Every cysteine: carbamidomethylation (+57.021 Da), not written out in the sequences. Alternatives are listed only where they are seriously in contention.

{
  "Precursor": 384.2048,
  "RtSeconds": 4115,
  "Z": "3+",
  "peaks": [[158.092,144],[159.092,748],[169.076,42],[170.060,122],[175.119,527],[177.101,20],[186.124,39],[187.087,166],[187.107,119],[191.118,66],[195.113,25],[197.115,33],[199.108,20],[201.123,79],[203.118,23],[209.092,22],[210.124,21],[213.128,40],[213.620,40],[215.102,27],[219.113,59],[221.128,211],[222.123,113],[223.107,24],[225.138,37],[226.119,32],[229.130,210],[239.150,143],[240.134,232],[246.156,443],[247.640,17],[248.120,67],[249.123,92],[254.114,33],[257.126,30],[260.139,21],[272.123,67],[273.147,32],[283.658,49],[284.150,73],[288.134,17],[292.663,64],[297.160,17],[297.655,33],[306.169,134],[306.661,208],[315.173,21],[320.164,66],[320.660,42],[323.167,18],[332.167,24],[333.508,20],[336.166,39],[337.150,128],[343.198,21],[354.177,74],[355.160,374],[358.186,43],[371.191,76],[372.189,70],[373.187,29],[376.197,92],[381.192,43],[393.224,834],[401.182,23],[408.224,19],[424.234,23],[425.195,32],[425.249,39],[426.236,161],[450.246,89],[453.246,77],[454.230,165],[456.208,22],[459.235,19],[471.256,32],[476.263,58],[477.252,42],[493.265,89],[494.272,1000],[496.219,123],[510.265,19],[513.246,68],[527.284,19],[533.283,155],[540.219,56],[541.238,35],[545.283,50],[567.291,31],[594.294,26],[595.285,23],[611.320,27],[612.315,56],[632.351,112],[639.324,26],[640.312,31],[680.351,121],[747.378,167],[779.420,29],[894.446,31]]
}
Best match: QKDVWTFAR 0.99
Modified residues: none; Formula: C53H79N15O14; Bond coverage: 7 of 8; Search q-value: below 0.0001; From protein: Transporter, Tim44 family (SPO3886, Q5LLN6); Organism: Ruegeria pomeroyi; Order taken from the database: Q1-K2
Peak identities:
y1: 175.119
y2: 246.156
y3: 393.224
y3²⁺: 197.115
y4: 494.272
y4²⁺: 247.640
y5: 680.351
y6: 779.420
y7: 894.446
b3: 372.189
b4: 471.256
y1-NH3: 158.092
y2-NH3: 229.130
y3-NH3: 376.197
y4-H2O: 476.263
y5-NH3²⁺: 332.167
b2-H2O: 239.150
b2-NH3: 240.134
b3-H2O: 354.177
b3-NH3: 355.160
b4-H2O: 453.246
b4-NH3: 454.230
b5-H2O: 639.324
b5-NH3: 640.312
b5-H2O²⁺: 320.164
b5-NH3²⁺: 320.660
int(DV-CO): 187.107
int(FA-CO): 191.118
int(DV): 215.102
int(FA): 219.113
int(TF-CO): 221.128
int(TF): 249.123
int(WT-CO): 260.139
int(WT): 288.134
int(KDV): 343.198
int(DVW): 401.182
imm W: 159.092

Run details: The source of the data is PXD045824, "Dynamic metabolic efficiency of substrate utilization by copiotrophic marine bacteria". Species listed for the study: Alteromonas macleodii and Ruegeria pomeroyi DSS-3. Conditions of this sample: strain: DSS-3; material: cells; medium: glucose + acetate. The protein sample was treated with trypsin for digestion. These spectra were measured on Orbitrap Fusion.